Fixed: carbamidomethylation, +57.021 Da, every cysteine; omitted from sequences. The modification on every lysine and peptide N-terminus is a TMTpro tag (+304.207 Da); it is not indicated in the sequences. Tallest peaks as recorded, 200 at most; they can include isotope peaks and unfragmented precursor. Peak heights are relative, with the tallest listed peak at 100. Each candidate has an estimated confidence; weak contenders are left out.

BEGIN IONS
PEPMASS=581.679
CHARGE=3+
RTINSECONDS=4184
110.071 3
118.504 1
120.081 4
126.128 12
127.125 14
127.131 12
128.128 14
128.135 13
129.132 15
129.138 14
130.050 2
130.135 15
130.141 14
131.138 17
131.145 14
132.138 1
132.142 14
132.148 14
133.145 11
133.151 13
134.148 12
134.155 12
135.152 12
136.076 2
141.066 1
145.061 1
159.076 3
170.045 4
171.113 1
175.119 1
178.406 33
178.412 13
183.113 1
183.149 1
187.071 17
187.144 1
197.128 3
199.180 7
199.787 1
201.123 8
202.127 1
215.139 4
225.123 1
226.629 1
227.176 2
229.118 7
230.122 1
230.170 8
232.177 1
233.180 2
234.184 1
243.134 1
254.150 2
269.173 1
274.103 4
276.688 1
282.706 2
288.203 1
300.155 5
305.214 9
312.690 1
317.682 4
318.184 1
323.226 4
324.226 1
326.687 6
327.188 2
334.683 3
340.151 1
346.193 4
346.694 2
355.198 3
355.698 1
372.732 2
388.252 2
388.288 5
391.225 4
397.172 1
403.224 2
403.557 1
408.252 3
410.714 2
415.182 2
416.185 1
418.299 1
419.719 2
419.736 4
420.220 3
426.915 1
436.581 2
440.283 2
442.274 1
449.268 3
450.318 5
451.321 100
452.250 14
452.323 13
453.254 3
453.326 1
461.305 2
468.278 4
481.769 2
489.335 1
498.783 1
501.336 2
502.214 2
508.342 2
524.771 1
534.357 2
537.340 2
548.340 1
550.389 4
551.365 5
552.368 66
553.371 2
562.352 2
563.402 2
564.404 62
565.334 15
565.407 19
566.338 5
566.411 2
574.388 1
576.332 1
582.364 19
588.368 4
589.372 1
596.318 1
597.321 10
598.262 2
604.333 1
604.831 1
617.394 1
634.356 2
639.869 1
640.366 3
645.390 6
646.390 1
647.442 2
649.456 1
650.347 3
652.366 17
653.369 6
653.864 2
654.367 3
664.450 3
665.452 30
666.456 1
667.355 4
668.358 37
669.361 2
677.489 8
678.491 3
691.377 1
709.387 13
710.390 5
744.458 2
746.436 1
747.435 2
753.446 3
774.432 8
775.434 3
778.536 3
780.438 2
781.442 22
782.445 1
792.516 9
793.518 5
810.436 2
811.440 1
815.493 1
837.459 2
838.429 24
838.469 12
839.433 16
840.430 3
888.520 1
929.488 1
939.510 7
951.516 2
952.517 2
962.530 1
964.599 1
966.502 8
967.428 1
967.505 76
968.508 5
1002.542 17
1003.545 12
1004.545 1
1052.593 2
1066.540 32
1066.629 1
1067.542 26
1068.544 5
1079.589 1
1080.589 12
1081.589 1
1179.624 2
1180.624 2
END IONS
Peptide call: M(+15.99)ISGELDILK
Assignment confidence: 0.99
Formula: C65[13C]14H137N13[15N]4O23S
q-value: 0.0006
Species: Homo sapiens
Observed mass: 1742.015 Da
Specificity: one end was not made by the enzyme
Stretches of unproven order: none
Marked peaks: 126.13: reporter, 127.13: reporter, 127.13: reporter, 128.13: reporter, 128.14: reporter, 129.13: reporter, 129.14: reporter, 130.14: reporter, 130.14: reporter, 131.14: reporter, 131.15: reporter, 132.14: reporter, 132.14: reporter, 132.15: reporter, 133.15: reporter, 133.15: reporter, 134.15: reporter, 134.16: reporter, 135.15: reporter, 274.10: internal SGE, 282.71: y2++, 300.16: internal GEL, 305.21: intact tag, 388.25: y4-NH3++, 415.18: internal GELD, 416.19: internal GELD isotope, 451.32: y1, 452.25: b1, 452.32: y1 isotope, 453.25: b1 isotope, 453.33: y1 2nd isotope, 501.34: b2-CH4SO, 537.34: a2, 564.40: y2, 565.33: b2, 565.41: y2 isotope, 566.34: b2 isotope, 566.41: y2 2nd isotope, 588.37: b3-CH4SO, 589.37: b3-CH4SO isotope, 634.36: b3-H2O, 645.39: b4-CH4SO, 646.39: b4-CH4SO isotope, 652.37: b3, 653.37: b3 isotope, 654.37: b3 2nd isotope, 677.49: y3, 678.49: y3 isotope, 691.38: b4-H2O, 709.39: b4, 710.39: b4 isotope, 774.43: b5-CH4SO, 775.43: b5-CH4SO isotope, 792.52: y4, 793.52: y4 isotope, 810.44: a5, 811.44: a5 isotope, 838.43: b5, 839.43: b5 isotope, 840.43: b5 2nd isotope, 951.52: b6, 952.52: b6 isotope, 1002.54: b7-CH4SO, 1003.55: b7-CH4SO isotope, 1004.55: b7-CH4SO 2nd isotope, 1066.54: b7, 1067.54: b7 isotope, 1068.54: b7 2nd isotope, 1179.62: b8, 1180.62: b8 isotope

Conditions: Sample from Homo sapiens. Conditions of this sample: strain: HCT116; material: cell lysate; extract: soluble fraction after 48-58 °C heat gradient; multiplexed treatments: water control, O-acetyl-ADP-ribose, ADP-ribose, nicotinamide, NAD, AMP (1 mM each). The enzyme used for digestion was trypsin. MS2 spectra: HCD, acquired on Orbitrap Fusion Lumos.